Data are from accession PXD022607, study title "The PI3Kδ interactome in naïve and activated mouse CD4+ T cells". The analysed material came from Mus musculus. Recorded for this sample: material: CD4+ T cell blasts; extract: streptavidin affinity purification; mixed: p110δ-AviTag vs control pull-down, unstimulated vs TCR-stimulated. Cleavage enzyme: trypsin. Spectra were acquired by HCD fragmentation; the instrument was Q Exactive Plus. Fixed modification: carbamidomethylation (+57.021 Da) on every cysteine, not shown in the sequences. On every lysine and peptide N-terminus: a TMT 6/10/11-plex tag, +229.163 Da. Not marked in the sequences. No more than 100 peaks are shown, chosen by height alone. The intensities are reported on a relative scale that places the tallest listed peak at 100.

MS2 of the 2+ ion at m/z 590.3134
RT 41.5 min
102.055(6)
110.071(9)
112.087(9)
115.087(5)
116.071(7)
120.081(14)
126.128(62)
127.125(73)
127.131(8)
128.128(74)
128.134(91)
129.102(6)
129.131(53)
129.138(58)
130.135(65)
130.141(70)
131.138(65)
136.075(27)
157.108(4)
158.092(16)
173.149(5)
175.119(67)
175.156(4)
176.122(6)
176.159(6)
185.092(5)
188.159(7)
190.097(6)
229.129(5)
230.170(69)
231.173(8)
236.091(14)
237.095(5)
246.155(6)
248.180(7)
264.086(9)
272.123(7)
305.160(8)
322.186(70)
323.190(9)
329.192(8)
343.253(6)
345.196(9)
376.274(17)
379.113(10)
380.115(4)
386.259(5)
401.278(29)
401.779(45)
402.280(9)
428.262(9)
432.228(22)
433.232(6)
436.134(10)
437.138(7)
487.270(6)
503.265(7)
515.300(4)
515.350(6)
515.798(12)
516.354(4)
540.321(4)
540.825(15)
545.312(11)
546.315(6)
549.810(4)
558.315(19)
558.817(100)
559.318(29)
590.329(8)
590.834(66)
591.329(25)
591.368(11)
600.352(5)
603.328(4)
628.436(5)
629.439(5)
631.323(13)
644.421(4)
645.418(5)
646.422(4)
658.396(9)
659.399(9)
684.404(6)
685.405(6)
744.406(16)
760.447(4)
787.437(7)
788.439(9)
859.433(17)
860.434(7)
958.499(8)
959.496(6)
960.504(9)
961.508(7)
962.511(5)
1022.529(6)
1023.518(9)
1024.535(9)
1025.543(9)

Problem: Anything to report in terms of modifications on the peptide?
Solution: Yes, this peptide has oxidation on M6.

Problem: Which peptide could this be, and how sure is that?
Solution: SDLLEM(+15.99)AR (confidence 98%)

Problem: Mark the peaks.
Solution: y1 (175.119), y2 (246.155), b2 (432.228), b3 (545.312), b4 (658.396), b5 (787.437), y1-H2O (157.108), y1-NH3 (158.092), y2-NH3 (229.129), y3-CH4SO (329.192), y6-CH4SO (684.404), parent-CH4SO²⁺ (558.315), imm. E (102.055), imm. R-NH3 (112.087), whole tag (230.170), tag reporter (126.128), tag reporter (127.125), tag reporter (127.131), tag reporter (128.128), tag reporter (128.134), tag reporter (129.131), tag reporter (129.138), tag reporter (130.135), tag reporter (130.141), tag reporter (131.138), y1 13C (176.122), whole tag 13C (231.173), b2 13C (433.232), b3 13C (546.315)

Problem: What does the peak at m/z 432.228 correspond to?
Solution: The ion b2 gives the peak at m/z 432.228; it corresponds to the first 2 residues (SD), charge 1+.

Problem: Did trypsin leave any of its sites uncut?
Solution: Count: 0.